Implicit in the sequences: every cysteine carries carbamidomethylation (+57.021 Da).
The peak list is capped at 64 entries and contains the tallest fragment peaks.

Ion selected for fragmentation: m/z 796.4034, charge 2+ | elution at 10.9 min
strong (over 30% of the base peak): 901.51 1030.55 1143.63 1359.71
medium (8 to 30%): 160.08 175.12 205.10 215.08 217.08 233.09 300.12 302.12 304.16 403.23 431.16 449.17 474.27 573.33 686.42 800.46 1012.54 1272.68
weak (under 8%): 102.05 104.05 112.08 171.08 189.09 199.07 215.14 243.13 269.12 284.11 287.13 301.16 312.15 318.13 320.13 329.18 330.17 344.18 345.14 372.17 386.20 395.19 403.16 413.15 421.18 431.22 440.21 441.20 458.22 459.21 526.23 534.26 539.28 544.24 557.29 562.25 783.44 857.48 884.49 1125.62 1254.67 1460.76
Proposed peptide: MTSEIETNIVAVER 99%
Formula: C66H114N18O25S
Calculated monoisotopic mass: 1590.7923 Da
Explained intensity: 92%
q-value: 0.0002
Ions assigned:
m/z 102.05: imm E
m/z 104.05: imm M
m/z 171.08: internal TS-18
m/z 175.12: y1
m/z 189.09: internal TS
m/z 199.07: internal SE-18
m/z 205.10: a2
m/z 215.08: b2-18
m/z 215.14: internal EI-28
m/z 217.08: internal SE
m/z 233.09: b2
m/z 243.13: internal EI
m/z 287.13: y2-17
m/z 300.12: internal TSE-18
m/z 302.12: b3-18
m/z 304.16: y2
m/z 312.15: internal SEI-18
m/z 318.13: internal TSE
m/z 320.13: b3
m/z 329.18: internal TNI
m/z 330.17: internal SEI
m/z 344.18: internal IET
m/z 345.14: internal ETN
m/z 372.17: internal EIE
m/z 403.23: y3
m/z 421.18: a4
m/z 431.16: b4-18
m/z 431.22: internal TSEI
m/z 449.17: b4
m/z 458.22: internal IETN
m/z 459.21: internal SEIE
m/z 474.27: y4
m/z 534.26: a5
m/z 544.24: b5-18
m/z 562.25: b5
m/z 573.33: y5
m/z 686.42: y6
m/z 783.44: y7-17
m/z 800.46: y7
m/z 884.49: y8-17
m/z 901.51: y8
m/z 1012.54: y9-18
m/z 1030.55: y9
m/z 1125.62: y10-18
m/z 1143.63: y10
m/z 1254.67: y11-18
m/z 1272.68: y11
m/z 1359.71: y12
m/z 1460.76: y13

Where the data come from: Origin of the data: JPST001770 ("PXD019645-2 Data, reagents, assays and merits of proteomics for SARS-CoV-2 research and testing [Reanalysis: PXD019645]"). For digestion, trypsin was used. The spectra were recorded on Orbitrap Fusion Lumos.